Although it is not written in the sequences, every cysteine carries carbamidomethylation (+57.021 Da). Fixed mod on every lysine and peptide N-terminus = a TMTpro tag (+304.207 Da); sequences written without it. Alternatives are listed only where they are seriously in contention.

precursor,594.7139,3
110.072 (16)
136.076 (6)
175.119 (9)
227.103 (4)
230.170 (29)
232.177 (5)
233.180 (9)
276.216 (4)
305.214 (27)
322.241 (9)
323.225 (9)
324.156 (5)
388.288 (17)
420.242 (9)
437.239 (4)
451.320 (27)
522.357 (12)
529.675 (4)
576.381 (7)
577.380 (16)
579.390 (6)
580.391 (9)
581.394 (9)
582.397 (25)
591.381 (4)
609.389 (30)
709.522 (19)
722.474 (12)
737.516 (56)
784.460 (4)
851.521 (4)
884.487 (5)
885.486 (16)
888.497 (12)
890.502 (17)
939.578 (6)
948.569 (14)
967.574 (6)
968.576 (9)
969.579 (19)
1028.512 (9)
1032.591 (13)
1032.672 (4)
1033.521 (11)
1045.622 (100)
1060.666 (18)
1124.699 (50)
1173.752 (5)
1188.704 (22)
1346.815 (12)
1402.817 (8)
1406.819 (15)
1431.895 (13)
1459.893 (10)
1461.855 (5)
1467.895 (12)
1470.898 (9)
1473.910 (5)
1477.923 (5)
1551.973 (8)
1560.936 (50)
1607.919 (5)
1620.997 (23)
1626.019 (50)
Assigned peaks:
m/z 451.320: y1
m/z 522.357: y2
m/z 609.389: y3
m/z 722.474: y4
m/z 851.521: y5
m/z 948.569: y6
m/z 1045.622: y7
m/z 737.516: b1
m/z 1060.666: b4
m/z 1173.752: b5
m/z 591.381: y3-H2O
m/z 709.522: a1
m/z 1032.672: a4
m/z 324.156: internal PPE
m/z 437.239: internal PPEI
m/z 305.214: whole tag
Proposed peptides:
* KPPEISAK - 99%
Modifications: only the fixed ones; Formula: C63[13C]21H143N13[15N]6O21; Theoretical neutral mass: 1781.1233 Da; Matched intensity: 35%; Bond coverage: 7 of 7; Protein: Titin (TTN, A0A9F5I8Y1); Species: Python bivittatus; Stretches of unproven order: none

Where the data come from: Species: Python bivittatus. Recorded for this sample: material: heart ventricle tissue; mixed: pooled feeding timepoints (TMT multiplex). Digest: trypsin. The instrument used was Q Exactive HF-X. Fragments with a clear isotope pattern were recalculated as singly charged ions.